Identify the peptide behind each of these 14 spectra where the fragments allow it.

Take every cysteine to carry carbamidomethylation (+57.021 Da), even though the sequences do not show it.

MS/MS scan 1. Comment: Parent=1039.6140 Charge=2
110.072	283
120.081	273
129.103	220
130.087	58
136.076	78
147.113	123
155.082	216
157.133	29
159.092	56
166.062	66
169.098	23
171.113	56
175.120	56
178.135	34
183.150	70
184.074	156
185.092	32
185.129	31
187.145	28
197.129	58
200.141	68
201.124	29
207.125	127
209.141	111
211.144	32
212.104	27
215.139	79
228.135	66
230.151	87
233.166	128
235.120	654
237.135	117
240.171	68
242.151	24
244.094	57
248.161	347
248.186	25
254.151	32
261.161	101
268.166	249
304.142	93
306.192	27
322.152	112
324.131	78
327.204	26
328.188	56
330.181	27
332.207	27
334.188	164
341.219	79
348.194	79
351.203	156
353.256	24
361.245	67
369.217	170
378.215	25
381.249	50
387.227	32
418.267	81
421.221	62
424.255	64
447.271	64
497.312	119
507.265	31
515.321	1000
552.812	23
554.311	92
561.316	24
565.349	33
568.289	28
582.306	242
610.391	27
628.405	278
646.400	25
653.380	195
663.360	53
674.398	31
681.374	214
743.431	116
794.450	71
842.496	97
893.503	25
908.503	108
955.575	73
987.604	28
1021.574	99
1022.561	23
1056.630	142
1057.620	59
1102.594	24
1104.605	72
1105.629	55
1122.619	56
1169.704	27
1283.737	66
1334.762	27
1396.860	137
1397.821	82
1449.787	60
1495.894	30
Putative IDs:
* IFSPHVLNLTLVDLPGLTK at M+1 | 0.99
Matched peaks:
110.072: imm H
120.081: imm F
129.103: y1-H2O
130.087: y1-NH3
147.113: y1
155.082: PG internal
171.113: GL internal
183.150: LP-CO internal
185.092: SP internal
187.145: LT-CO internal
197.129: LT-H2O internal
200.141: LN-CO internal
207.125: PH-CO internal
209.141: HV-CO internal
211.144: LP internal
215.139: LT internal
228.135: LN internal
230.151: y2-H2O
233.166: a2
235.120: PH internal
237.135: HV internal
248.161: y2
261.161: b2
268.166: LPG internal
304.142: SPH-H2O internal
322.152: SPH internal
327.204: VLN internal
328.188: LVD internal
330.181: b3-H2O
334.188: PHV internal
341.219: LNL internal
348.194: b3
361.245: y3
381.249: LPGL internal
418.267: y4
421.221: SPHV internal
447.271: PHVL internal
497.312: y5-H2O
515.321: y5
552.812: b10-H2O^2
554.311: a5
561.316: PHVLN internal
582.306: b5
610.391: y6-H2O
628.405: y6
653.380: a6
663.360: b6-H2O
674.398: PHVLNL internal
681.374: b6
743.431: y7
794.450: b7
842.496: y8
908.503: b8
955.575: y9
1021.574: b9
1056.630: y10
1104.605: b10-H2O
1122.619: b10
1169.704: y11
1283.737: y12
1334.762: b12
1396.860: y13
1449.787: b13
1495.894: y14

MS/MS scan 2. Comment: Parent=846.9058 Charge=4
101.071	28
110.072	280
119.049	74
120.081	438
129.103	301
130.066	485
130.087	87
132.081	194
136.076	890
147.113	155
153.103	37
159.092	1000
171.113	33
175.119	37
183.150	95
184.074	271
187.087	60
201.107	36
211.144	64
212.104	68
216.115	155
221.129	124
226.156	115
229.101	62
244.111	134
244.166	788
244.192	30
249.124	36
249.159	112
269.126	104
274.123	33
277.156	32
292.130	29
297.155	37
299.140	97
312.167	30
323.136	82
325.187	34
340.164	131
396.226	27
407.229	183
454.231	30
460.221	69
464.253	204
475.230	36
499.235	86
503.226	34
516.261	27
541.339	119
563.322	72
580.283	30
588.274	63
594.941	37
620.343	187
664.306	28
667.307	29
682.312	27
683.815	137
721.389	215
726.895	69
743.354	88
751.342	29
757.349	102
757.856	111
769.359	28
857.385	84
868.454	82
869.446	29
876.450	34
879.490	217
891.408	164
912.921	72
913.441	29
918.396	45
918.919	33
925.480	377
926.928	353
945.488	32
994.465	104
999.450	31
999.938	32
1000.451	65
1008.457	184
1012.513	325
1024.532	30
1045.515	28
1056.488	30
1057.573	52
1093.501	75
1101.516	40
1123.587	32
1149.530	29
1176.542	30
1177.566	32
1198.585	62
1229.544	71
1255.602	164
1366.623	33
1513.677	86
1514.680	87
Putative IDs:
* KLCNPEDMLQHFPNGAYIGWSGFTGVGYPK at M+1 | 0.99
Matched peaks:
101.071: imm Q
110.072: imm H
120.081: imm F
129.103: y1-H2O
130.087: y1-NH3
136.076: imm Y
147.113: y1
159.092: imm W
171.113: IG internal
212.104: NP internal
221.129: FT-CO internal
226.156: y2-H2O
244.166: y2
249.124: FT internal
249.159: YI-CO internal
269.126: PNG internal
274.123: LC internal
277.156: YI internal
292.130: GAY internal
340.164: PNGA internal
407.229: y3
454.231: y9-H2O^2
464.253: y4
499.235: b4-NH3
503.226: PNGAY internal
516.261: b4
563.322: y5
620.343: y6
683.815: b11^2
721.389: y7
757.349: b12^2
757.856: b12^2+i
857.385: b7
868.454: y8
891.408: b15^2
925.480: y9
926.928: b16^2
999.450: b17-H2O^2
999.938: b17-NH3^2
1008.457: b17^2
1012.513: y10
1056.488: b18-NH3^2
1093.501: b19^2
1101.516: b9
1198.585: y11
1255.602: y12
1366.623: b11
1513.677: b12
1514.680: b12+i

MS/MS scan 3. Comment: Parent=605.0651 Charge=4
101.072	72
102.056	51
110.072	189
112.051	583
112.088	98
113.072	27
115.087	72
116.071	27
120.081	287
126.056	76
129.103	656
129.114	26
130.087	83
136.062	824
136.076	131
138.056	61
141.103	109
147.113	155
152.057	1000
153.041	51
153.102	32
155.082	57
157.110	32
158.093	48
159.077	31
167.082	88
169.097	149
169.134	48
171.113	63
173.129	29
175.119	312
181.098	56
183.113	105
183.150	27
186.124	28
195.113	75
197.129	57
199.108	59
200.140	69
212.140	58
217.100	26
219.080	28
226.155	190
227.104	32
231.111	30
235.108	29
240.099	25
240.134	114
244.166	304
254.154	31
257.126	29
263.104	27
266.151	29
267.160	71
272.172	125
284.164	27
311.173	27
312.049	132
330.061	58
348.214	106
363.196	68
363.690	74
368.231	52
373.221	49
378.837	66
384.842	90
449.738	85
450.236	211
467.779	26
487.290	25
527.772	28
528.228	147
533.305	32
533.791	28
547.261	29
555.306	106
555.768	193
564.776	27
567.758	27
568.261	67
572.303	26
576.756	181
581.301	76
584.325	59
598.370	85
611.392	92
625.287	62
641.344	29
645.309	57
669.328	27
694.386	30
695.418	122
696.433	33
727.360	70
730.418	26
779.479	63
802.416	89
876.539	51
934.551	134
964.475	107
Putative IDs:
* QQSS[Phospho]TSTVRPPPPPPPAPAAKPK at M+1 | 0.25
* QQS[Phospho]STSTVRPPPPPPPAPAAKPK at M+1 | 0.25
* QQSSTS[Phospho]TVRPPPPPPPAPAAKPK at M+1 | 0.20
* QQSST[Phospho]STVRPPPPPPPAPAAKPK at M+1 | 0.15
Matched peaks (first sequence):
101.072: a1
112.088: imm R-NH3
129.103: y1-H2O
129.114: imm R
130.087: y1-NH3
147.113: y1
226.155: y2-H2O
240.099: b2-NH3
244.166: y2
257.126: b2
487.290: y10^2
527.772: b10-H3PO4^2
528.228: b9^2
567.758: b10-H2O^2
568.261: b10-H2O^2+i
576.756: b10^2
611.392: y6
625.287: b11^2
779.479: y8
876.539: y9

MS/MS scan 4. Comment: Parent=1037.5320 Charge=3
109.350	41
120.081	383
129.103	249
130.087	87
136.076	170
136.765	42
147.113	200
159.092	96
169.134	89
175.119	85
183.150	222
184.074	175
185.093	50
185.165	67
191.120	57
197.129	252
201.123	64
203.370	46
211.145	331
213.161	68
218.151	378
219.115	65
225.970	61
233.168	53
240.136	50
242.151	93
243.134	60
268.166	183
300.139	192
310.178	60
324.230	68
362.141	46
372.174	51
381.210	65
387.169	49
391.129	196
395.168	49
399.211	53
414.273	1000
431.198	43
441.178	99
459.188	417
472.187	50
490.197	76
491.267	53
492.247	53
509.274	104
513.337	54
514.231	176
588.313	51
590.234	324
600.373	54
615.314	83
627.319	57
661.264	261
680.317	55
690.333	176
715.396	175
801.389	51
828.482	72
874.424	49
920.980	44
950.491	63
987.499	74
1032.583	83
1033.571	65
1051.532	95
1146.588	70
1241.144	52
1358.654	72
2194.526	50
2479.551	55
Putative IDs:
* FRAEWPSLLEELVSTGELTAEQIQAYK at M+2 | 0.90
Matched peaks:
120.081: imm F
129.103: y1-H2O
130.087: y1-NH3
136.076: imm Y
147.113: y1
159.092: imm W
310.178: y2
372.174: LEE internal
381.210: y3
492.247: y4-NH3
509.274: y4
615.314: b10^2
690.333: b5
874.424: b7
950.491: y8
987.499: b8
1051.532: y9
1358.654: b11

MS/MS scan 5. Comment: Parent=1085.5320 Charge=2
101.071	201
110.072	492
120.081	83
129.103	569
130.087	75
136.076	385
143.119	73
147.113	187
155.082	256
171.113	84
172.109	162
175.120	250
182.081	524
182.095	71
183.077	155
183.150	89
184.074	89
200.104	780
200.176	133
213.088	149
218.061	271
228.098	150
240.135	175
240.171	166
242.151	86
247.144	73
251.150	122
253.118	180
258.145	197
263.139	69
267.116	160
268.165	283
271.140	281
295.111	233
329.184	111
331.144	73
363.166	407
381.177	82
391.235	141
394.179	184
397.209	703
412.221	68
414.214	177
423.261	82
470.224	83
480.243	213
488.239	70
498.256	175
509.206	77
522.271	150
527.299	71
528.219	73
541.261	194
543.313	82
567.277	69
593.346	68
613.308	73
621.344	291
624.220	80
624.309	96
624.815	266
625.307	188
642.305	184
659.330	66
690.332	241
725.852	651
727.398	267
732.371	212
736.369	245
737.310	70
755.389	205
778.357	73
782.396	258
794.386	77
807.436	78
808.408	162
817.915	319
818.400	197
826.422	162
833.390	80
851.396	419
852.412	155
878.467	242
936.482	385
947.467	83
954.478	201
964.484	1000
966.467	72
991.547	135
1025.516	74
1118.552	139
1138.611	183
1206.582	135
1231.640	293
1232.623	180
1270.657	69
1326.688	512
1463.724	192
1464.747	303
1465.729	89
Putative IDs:
* GCLM[Oxidation]GGIHGMFLAQYEVLR at M+2 | 0.75
Matched peaks:
101.071: imm Q
110.072: imm H
120.081: imm F
136.076: imm Y
175.120: y1
218.061: b2
331.144: b3
528.219: b6-CH4SO
732.371: y12^2
807.436: y6
878.467: y7
991.547: y8
1138.611: y9
1326.688: y11
1463.724: y12

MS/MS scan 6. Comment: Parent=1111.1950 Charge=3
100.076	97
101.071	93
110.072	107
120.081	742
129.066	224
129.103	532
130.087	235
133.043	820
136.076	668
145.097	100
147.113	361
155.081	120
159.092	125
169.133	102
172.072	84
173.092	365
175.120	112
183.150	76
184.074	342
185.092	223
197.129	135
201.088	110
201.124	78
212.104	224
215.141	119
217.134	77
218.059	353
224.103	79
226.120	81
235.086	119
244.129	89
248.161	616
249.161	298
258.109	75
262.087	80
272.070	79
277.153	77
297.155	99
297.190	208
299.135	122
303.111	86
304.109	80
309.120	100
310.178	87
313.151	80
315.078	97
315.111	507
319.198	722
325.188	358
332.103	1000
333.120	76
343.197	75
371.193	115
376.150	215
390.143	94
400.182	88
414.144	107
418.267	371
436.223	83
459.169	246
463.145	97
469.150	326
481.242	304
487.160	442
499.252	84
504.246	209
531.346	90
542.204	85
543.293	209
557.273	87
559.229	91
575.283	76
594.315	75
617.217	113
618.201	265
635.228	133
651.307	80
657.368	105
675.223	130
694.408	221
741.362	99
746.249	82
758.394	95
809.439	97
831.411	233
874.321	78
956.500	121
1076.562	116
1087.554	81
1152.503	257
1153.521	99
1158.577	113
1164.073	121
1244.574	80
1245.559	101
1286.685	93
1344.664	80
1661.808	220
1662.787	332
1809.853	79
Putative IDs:
* ATCGNMGAEIGATTSVFPYDKAMFDYLVATK at M+2 | 0.99
Matched peaks:
120.081: imm F
129.103: y1-H2O
130.087: y1-NH3
133.043: imm C(cam)
136.076: imm Y
145.097: a2
147.113: y1
155.081: b2-H2O
173.092: b2
201.124: y4-NH3^2
248.161: y2
258.109: GAE internal
303.111: GNM internal
315.111: b3-H2O
319.198: y3
332.103: CGN internal
333.120: b3
343.197: IGAT internal
371.193: GAEI internal
376.150: PYD internal
390.143: b4
418.267: y4
463.145: CGNM internal
487.160: b5-NH3
504.246: PYDK internal
531.346: y5
575.283: PYDKA internal
617.217: b6-H2O
618.201: b6-NH3
635.228: b6
675.223: b7-NH3
694.408: y6
746.249: b8-NH3
809.439: y7
831.411: y14^2
874.321: b9-H2O
956.500: y8
1087.554: y9
1158.577: y10
1286.685: y11
1661.808: y14

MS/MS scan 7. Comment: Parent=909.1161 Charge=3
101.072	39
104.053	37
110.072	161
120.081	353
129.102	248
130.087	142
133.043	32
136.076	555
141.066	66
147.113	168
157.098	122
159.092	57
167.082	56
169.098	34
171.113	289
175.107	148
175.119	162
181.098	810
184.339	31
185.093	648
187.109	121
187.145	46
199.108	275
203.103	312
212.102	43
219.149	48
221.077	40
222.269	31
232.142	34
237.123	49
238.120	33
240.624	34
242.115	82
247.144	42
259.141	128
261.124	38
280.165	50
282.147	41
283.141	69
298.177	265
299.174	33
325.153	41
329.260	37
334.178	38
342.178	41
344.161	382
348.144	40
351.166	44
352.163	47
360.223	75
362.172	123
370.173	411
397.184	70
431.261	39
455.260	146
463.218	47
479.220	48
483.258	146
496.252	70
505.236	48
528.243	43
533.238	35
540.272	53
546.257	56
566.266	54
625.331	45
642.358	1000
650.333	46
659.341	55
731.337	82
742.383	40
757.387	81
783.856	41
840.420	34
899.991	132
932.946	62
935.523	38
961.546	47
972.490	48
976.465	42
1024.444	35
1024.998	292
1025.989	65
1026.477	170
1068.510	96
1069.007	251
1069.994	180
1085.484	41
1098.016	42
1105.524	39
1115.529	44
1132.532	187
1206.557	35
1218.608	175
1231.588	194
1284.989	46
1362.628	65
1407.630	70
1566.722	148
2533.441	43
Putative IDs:
* TTIPTYPSGQIGFMVCSKDPNANVK | 0.99
Matched peaks:
101.072: imm Q
104.053: imm M
120.081: imm F
129.102: y1-H2O
130.087: y1-NH3
133.043: imm C(cam)
136.076: imm Y
147.113: y1
171.113: IG internal
175.107: a2
181.098: PT-H2O internal
185.093: b2-H2O
199.108: PT internal
203.103: b2
212.102: PN internal
242.115: PSG internal
261.124: YP internal
283.141: PNA internal
298.177: b3-H2O
344.161: PTY-H2O internal
360.223: y3
362.172: PTY internal
370.173: PSGQ internal
397.184: PNAN internal
431.261: y4
483.258: PSGQI internal
496.252: PNANV internal
546.257: PTYPS internal
625.331: y6-NH3
642.358: y6
659.341: b6-H2O
757.387: y7
840.420: y15^2
932.946: y17^2
976.465: y18^2
1024.998: y19^2
1098.016: y20-NH3^2
1115.529: y10-NH3
1132.532: y10
1231.588: y11
1362.628: y12
1566.722: y14

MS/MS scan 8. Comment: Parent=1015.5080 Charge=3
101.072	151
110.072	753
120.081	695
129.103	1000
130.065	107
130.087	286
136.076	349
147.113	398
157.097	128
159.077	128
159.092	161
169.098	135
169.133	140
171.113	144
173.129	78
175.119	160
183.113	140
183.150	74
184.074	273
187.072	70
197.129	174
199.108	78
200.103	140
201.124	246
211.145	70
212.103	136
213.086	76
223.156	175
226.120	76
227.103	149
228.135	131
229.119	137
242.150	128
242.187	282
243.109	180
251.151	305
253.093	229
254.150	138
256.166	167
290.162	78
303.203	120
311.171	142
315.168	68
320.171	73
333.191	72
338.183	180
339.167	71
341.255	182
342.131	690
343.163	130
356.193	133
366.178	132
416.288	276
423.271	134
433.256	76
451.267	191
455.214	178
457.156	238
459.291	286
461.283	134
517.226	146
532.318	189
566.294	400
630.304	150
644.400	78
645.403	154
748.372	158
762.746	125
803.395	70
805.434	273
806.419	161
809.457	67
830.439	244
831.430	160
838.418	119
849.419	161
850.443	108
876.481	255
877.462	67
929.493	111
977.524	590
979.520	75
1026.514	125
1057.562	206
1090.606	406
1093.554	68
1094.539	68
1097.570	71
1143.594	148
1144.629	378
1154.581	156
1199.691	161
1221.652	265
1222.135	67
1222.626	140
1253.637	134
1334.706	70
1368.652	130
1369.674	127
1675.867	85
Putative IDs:
* LSLHDPYTVAGVDPEDLMLTACLAASRK at M+1 | 0.98
Matched peaks:
110.072: imm H
129.103: y1-H2O
130.087: y1-NH3
136.076: imm Y
147.113: y1
173.129: a2
183.113: b2-H2O
201.124: b2
228.135: VAG internal
256.166: LAA internal
320.171: SLH-H2O internal
338.183: SLH internal
342.131: DPE internal
343.163: AGVD internal
366.178: LHD internal
423.271: a4
433.256: b4-H2O
451.267: b4
455.214: PEDL internal
457.156: DPED internal
461.283: y4
532.318: y5
566.294: b5
645.403: y6
805.434: y7
838.418: y15^2
876.481: y8
977.524: y9
1026.514: b9
1090.606: y10
1097.570: b10
1154.581: b11
1221.652: y11
1253.637: b12
1334.706: y12
1675.867: y15

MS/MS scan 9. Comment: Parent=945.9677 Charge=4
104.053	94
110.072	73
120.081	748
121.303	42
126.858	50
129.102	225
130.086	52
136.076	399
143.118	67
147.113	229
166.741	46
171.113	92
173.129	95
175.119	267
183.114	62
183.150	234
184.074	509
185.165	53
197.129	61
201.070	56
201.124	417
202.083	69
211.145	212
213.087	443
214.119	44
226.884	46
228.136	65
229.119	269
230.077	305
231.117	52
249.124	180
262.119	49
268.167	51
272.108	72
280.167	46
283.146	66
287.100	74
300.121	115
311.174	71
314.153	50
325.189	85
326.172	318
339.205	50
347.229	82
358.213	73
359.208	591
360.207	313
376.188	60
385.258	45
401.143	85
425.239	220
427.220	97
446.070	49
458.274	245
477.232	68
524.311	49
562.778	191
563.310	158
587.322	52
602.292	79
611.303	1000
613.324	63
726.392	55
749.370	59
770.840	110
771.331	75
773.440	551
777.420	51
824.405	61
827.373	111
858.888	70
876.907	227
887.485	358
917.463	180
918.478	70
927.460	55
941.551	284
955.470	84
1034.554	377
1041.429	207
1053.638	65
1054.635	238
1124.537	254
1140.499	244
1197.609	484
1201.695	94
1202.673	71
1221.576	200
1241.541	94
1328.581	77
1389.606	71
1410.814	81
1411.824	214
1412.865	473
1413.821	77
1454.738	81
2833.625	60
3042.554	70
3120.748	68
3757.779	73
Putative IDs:
* NDGNPATHSFVTSPDLVVAMSIAGSLYFNPLTDSLK at M+2 | 0.99
Matched peaks:
104.053: imm M
110.072: imm H
120.081: imm F
129.102: y1-H2O
130.086: y1-NH3
136.076: imm Y
147.113: y1
202.083: a2
230.077: b2
287.100: b3
300.121: SPD internal
325.189: NPL internal
326.172: PDL internal
347.229: y3
401.143: b4
425.239: PDLV internal
427.220: PLTD internal
524.311: PDLVV internal
563.310: y5
770.840: b15^2
773.440: y7
827.373: b16^2
876.907: b17^2
887.485: y8
1034.554: y9
1041.429: b10
1140.499: b11
1197.609: y10
1241.541: b12
1328.581: b13
1454.738: y13

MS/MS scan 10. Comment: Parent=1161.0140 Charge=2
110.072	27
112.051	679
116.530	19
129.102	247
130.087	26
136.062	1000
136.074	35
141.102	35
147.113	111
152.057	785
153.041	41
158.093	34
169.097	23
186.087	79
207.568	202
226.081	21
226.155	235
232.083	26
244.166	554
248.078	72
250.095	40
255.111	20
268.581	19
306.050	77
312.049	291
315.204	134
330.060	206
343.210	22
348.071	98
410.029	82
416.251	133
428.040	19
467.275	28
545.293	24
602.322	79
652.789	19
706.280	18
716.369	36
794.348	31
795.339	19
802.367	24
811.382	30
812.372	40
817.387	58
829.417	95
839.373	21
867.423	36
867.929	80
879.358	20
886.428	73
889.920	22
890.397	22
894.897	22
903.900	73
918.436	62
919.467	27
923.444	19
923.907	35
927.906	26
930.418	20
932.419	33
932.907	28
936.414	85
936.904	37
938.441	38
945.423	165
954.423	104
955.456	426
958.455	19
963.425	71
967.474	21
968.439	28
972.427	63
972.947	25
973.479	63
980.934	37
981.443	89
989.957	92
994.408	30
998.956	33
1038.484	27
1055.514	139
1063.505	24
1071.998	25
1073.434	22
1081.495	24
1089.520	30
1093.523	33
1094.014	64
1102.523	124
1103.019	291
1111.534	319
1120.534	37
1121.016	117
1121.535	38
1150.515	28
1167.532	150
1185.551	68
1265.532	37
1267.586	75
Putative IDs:
* NASTDALRGS[Phospho]PDHTTNGETAPK at M+1 | 0.95
Matched peaks:
110.072: imm H
129.102: y1-H2O
130.087: y1-NH3
147.113: y1
158.093: a2
186.087: b2
226.155: y2-H2O
244.166: y2
255.111: b3-H2O
315.204: y3
416.251: y4
545.293: y5
602.322: y6
716.369: y7
829.417: b8
839.373: b17-H3PO4^2
867.423: y17-H3PO4^2
867.929: y17-H3PO4^2+i
879.358: b17-H2O^2
886.428: b9
903.900: b18-H3PO4^2
954.423: b19-H3PO4^2
955.456: b10-H3PO4
989.957: b20-H3PO4^2
994.408: b19-H2O^2
1038.484: y10-NH3
1055.514: y10
1111.534: precursor-H3PO4^2
1167.532: b12-H3PO4
1265.532: b12
1267.586: y12

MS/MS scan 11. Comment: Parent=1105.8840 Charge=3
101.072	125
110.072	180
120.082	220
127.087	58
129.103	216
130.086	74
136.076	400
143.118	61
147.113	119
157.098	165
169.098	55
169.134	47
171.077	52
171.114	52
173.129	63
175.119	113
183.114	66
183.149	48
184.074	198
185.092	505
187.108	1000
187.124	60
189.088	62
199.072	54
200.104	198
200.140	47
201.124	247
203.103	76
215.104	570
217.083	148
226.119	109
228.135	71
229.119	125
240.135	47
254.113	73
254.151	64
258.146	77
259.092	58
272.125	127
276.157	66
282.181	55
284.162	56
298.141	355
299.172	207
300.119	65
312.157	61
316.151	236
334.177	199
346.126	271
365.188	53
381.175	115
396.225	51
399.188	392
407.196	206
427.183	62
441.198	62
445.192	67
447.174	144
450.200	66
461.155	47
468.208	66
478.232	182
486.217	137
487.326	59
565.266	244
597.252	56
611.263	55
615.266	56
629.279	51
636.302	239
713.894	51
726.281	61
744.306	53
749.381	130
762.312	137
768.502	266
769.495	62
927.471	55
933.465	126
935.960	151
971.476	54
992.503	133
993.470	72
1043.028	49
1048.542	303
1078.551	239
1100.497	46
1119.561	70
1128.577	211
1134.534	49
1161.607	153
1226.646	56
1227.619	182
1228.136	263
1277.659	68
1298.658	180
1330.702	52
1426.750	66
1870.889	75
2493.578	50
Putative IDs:
* DVTTSEEVAQ[Deamidated]VATISANGDKHIGELIASAMEK | 0.55
* DVTTSEEVAQVATISANGDKHIGELIASAMEK at M+1 | 0.30
Matched peaks (first sequence):
110.072: imm H
129.103: y1-H2O
130.086: y1-NH3
143.118: VA-CO internal
147.113: y1
171.077: TS-H2O internal
171.114: VA internal
173.129: VT-CO internal
183.114: VT-H2O internal
185.092: TT-H2O internal
187.108: a2
189.088: TS internal
199.072: SE-H2O internal
201.124: VT internal
203.103: TT internal
215.104: b2
217.083: SE internal
229.119: EV internal
258.146: y2-H2O
259.092: EE internal
276.157: y2
298.141: b3-H2O
316.151: b3
346.126: SEE internal
399.188: b4-H2O
407.196: y3
445.192: SEEV internal
447.174: TSEE internal
478.232: y4
486.217: b5-H2O
565.266: y5
615.266: b6-H2O
636.302: y6
713.894: y13^2
744.306: b7-H2O
749.381: y7
762.312: b7
927.471: y18-NH3^2
935.960: y18^2
992.503: y19^2
1043.028: y20^2
1048.542: y10
1078.551: y21^2
1119.561: y22-NH3^2
1134.534: b22^2
1161.607: y11
1228.136: y24^2
1277.659: y25^2
1298.658: y12
1426.750: y13

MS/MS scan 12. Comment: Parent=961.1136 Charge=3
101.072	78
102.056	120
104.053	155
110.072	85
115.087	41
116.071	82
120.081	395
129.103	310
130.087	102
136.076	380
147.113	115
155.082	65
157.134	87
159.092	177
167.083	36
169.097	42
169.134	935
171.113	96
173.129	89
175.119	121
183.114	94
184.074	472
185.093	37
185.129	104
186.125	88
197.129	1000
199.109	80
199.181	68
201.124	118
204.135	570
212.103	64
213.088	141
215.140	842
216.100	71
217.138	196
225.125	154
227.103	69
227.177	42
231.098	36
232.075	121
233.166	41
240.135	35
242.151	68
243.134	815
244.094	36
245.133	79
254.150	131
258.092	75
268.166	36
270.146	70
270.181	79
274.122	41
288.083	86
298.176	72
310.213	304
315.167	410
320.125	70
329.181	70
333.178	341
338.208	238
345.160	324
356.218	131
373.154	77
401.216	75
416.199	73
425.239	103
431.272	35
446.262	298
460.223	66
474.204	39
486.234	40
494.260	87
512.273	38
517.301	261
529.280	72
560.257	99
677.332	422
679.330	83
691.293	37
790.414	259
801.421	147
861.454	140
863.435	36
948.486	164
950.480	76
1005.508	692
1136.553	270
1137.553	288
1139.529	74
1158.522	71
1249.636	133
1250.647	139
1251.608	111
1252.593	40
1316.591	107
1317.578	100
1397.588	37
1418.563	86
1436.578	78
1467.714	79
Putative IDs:
* ELLSSYGFDGDETPVIMGSALCALEGK with a sodium ion in place of a proton (+21.982 Da) (unlocalised) | 0.90
Matched peaks:
102.056: a1
104.053: imm M
120.081: imm F
129.103: y1-H2O
130.087: y1-NH3
136.076: imm Y
147.113: y1
157.134: AL-CO internal
169.134: PV-CO internal
171.113: TP-CO internal
173.129: LS-CO internal
183.114: LS-H2O internal
185.129: AL internal
186.125: y2-H2O
197.129: PV internal
199.109: TP internal
199.181: LL-CO internal
201.124: LS internal
204.135: y2
213.088: ET-H2O internal
215.140: a2
216.100: GSA internal
217.138: IM-CO internal
225.125: b2-H2O
227.177: LL internal
231.098: ET internal
232.075: CA internal
243.134: b2
245.133: IM internal
274.122: LC internal
298.176: TPV internal
310.213: PVI internal
315.167: y3-H2O
329.181: GSAL internal
333.178: y3
338.208: b3-H2O
345.160: ALC internal
356.218: b3
416.199: ALCA internal
425.239: b4-H2O
446.262: y4
474.204: CALE internal
512.273: b5-H2O
517.301: y5
560.257: y11-NH3^2
677.332: y6
790.414: y7
861.454: y8
948.486: y9
1005.508: y10
1136.553: y11
1137.553: y11+i
1249.636: y12
1250.647: y12+i
1418.563: b13-H2O
1436.578: b13

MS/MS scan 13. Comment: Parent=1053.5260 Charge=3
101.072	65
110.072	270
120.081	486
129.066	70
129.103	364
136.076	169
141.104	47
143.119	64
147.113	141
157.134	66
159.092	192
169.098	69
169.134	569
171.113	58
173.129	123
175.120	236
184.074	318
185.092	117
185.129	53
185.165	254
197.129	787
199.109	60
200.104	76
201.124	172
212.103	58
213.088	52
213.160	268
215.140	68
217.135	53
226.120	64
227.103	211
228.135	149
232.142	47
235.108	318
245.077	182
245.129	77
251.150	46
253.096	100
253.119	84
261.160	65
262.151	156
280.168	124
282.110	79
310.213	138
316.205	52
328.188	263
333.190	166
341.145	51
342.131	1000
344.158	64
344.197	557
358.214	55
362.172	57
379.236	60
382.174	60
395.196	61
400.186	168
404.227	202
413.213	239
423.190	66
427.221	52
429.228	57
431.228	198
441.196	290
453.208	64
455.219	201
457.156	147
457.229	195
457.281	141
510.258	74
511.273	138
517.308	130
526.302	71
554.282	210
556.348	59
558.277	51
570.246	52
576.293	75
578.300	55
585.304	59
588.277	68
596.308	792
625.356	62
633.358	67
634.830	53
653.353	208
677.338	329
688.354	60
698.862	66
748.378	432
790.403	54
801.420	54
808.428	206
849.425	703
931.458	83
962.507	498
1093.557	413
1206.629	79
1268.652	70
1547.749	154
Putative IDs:
* NKLSLHDPYTVAGVDPEDLMLTACLAASR at M+1 | 0.95
Matched peaks:
110.072: imm H
136.076: imm Y
175.120: y1
226.120: b2-NH3
228.135: VAG internal
245.129: y2-NH3
262.151: y2
333.190: y3
342.131: DPE internal
344.158: PYT-H2O internal
358.214: LML internal
362.172: PYT internal
404.227: y4
441.196: VDPE internal
453.208: SLHD internal
457.156: DPED internal
517.308: y5
556.348: b5
576.293: b10-H2O^2
585.304: b10^2
634.830: b11^2
677.338: y6
698.862: b13^2
748.378: y7
808.428: b7
849.425: y8
962.507: y9
1093.557: y10
1206.629: y11
1268.652: b11
1547.749: y14

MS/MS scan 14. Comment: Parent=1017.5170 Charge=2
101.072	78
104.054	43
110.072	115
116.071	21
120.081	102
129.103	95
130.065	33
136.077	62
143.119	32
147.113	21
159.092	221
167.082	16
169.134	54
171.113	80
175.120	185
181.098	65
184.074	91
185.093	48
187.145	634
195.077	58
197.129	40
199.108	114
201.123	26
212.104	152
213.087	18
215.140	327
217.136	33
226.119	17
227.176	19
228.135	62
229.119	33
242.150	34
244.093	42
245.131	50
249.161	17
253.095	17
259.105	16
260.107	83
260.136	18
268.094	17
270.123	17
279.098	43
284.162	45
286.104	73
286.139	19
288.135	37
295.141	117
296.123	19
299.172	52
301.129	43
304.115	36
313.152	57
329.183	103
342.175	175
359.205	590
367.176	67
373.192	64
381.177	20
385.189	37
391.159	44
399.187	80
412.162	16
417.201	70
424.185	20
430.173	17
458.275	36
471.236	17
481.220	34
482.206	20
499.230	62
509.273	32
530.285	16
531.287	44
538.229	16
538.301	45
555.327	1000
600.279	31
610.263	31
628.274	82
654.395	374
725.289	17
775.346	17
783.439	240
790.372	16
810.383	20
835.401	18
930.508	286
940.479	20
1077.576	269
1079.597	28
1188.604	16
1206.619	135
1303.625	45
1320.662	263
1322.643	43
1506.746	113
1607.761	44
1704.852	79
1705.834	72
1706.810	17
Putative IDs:
* TLNPTWNEFFEVPVPSR at M+1 | 0.99
Matched peaks:
120.081: imm F
159.092: imm W
167.082: PS-H2O internal
171.113: PT-CO internal
175.120: y1
181.098: PT-H2O internal
185.093: PS internal
187.145: a2
197.129: b2-H2O
199.108: PT internal
201.123: EV-CO internal
212.104: NP internal
215.140: b2
228.135: LN internal
229.119: EV internal
244.093: NE internal
270.123: TW-H2O internal
284.162: VPS internal
288.135: TW internal
295.141: NPT-H2O internal
301.129: WN internal
313.152: NPT internal
329.183: b3
342.175: y3-NH3
359.205: y3
367.176: PTW-H2O internal
385.189: PTW internal
412.162: WNE-H2O internal
424.185: EFF internal
430.173: WNE internal
458.275: y4
499.230: NPTW internal
509.273: b5-H2O
530.285: y9-H2O^2
538.229: NEFF internal
538.301: y5-NH3
555.327: y5
628.274: PTWNE internal
654.395: y6
775.346: PTWNEF internal
783.439: y7
810.383: b7-NH3
930.508: y8
1077.576: y9
1188.604: y10-H2O
1206.619: y10
1303.625: y11-NH3
1320.662: y11
1506.746: y12
1704.852: y14

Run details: Sample organism: Neurospora crassa. Protease: trypsin. Note that the instrument was Q Exactive.